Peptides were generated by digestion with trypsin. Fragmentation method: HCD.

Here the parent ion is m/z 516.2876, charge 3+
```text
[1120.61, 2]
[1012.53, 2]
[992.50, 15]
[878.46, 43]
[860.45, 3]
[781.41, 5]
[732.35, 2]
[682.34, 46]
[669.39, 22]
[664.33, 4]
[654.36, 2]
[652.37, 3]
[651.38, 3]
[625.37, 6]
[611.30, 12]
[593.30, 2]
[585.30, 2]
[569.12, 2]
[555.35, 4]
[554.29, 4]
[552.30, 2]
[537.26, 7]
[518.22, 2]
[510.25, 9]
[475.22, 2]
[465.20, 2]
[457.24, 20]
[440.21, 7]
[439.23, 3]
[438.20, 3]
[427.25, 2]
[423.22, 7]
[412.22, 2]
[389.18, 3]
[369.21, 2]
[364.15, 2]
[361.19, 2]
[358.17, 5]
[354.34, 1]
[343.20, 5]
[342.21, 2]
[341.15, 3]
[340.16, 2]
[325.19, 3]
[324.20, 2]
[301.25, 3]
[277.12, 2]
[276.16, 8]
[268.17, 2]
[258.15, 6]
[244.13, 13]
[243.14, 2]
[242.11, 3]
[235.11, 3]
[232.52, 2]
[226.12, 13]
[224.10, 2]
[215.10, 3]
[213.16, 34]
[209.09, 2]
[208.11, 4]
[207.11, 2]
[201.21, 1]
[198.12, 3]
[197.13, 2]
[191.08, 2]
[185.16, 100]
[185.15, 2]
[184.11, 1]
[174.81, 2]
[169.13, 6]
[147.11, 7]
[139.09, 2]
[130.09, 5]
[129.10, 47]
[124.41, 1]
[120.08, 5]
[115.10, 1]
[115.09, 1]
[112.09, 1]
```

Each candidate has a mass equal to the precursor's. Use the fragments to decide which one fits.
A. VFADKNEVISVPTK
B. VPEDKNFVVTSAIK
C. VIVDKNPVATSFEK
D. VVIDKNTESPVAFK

Option C: VIVDKNPVATSFEK.

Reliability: 99%
Fragment annotation: y1 = 147.11 | y2 = 276.16 | y3 = 423.22 | y4 = 510.25 | y5 = 611.30 | y6 = 682.34 | y7 = 781.41 | y8 = 878.46 | y9 = 992.50 | y10 = 1120.61 | b2 = 213.16 | b4 = 427.25 | b5 = 555.35 | b6 = 669.39 | y1-H2O = 129.10 | y1-NH3 = 130.09 | y2-H2O = 258.15 | y6-H2O = 664.33 | y8-H2O = 860.45 | b6-H2O = 651.38 | b6-NH3 = 652.37 | a2 = 185.16 | internal PV-CO = 169.13 | internal PV = 197.13 | internal SF-CO = 207.11 | internal VD = 215.10 | internal SF = 235.11 | internal KN = 243.14 | internal DK = 244.13 | internal PVA = 268.17 | internal FE = 277.12 | internal VDK = 343.20 | internal DKN = 358.17 | internal SFE = 364.15 | internal PVAT = 369.21 | internal VDKN = 457.24 | internal TSFE = 465.20 | imm F = 120.08